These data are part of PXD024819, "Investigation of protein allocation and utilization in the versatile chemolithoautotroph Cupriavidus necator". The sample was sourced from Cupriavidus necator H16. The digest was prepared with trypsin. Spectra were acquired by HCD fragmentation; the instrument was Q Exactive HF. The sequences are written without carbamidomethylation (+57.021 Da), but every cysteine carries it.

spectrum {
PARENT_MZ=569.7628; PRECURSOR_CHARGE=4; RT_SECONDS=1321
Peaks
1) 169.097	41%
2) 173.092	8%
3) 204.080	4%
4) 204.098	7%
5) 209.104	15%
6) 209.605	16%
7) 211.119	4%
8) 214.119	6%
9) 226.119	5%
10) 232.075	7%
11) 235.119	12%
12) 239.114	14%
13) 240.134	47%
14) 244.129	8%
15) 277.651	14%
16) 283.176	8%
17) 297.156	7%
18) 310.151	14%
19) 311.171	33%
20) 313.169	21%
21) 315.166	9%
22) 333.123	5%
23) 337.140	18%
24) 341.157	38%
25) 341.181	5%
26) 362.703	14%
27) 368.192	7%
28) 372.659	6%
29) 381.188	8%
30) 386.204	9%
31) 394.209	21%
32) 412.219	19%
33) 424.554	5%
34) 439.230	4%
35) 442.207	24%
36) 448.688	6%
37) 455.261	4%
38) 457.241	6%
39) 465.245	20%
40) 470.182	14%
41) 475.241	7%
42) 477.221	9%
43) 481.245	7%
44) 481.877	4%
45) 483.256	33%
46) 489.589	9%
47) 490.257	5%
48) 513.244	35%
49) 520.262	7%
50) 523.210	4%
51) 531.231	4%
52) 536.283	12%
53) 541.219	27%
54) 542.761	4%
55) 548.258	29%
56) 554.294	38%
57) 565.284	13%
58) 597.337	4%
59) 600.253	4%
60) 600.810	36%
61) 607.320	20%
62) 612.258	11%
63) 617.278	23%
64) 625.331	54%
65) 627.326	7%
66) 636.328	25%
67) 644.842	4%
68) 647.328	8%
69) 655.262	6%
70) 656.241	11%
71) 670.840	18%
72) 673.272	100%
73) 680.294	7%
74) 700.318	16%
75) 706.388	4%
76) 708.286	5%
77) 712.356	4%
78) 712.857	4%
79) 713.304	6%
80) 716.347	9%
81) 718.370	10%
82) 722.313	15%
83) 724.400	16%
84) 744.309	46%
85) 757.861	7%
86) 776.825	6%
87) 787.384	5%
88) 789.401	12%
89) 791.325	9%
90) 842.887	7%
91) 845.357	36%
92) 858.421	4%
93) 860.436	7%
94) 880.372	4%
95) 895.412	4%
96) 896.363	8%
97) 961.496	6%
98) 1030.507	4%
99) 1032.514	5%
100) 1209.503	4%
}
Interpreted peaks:
204.10 → y2 +AN
341.16 → y3 +H
442.21 → y4 +T
513.24 → y5 +A
673.27 → y6 +C
337.14 → y6^2
744.31 → y7 +A
372.66 → y7^2
845.36 → y8 +T
776.83 → y15^2
169.10 → b2 +PA
240.13 → b3 +A
311.17 → b4 +A
412.22 → b5 +T
483.26 → b6 +A
554.29 → b7 +A
625.33 → b8 +A
724.40 → b9 +V
600.81 → b14^2
636.33 → b15^2 +A
716.35 → b16^2 +C
655.26 → y6-H2O
656.24 → y6-NH3
394.21 → b5-H2O
465.25 → b6-H2O
536.28 → b7-H2O
607.32 → b8-H2O
706.39 → b9-H2O
627.33 → b15-H2O^2
757.86 → b17-H2O^2
283.18 → a4
455.26 → a6
597.34 → a8
173.09 → internal-AT
204.08 → internal-AC-CO
209.10 → internal-HA
211.12 → internal-TH-CO
214.12 → internal-AAA
226.12 → internal-AAT-H2O
232.08 → internal-AC
235.12 → internal-PH
239.11 → internal-TH
244.13 → internal-AAT
310.15 → internal-ATH
315.17 → internal-AAAT
333.12 → internal-ACT
381.19 → internal-ATHA
470.18 → internal-CATH
477.22 → internal-PHAGN
548.26 → internal-PHAGNA
First choice: PAAATAAAVPHAGNACTACATHAN (prob. 0.99)
Mods: only the fixed ones
Mass error: -0.1 ppm
Bond coverage: 17 of 23
From protein: 5-methyltetrahydropteroyltriglutamate--homocysteine methyltransferase (metE, Q0K0V6)
Location: 769-792
Species: Cupriavidus necator
Order taken from the database: P1-A2, P10-N14, A23-N24